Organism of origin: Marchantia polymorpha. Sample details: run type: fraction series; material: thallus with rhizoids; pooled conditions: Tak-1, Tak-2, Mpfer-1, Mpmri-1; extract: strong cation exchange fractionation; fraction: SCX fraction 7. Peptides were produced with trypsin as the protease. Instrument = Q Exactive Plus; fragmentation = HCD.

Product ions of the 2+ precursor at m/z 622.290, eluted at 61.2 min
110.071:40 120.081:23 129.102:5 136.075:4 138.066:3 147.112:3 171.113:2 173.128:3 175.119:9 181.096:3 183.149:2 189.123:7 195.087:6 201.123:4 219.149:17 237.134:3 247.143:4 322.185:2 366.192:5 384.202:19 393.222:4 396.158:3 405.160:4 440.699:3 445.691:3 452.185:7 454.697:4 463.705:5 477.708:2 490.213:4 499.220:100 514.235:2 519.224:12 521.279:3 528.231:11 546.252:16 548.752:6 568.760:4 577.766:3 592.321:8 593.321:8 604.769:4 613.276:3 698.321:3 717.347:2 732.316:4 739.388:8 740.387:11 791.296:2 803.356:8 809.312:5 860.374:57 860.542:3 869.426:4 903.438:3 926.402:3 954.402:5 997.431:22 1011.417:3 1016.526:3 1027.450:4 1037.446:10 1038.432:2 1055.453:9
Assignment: unknown
Neutral mass: 1242.565 Da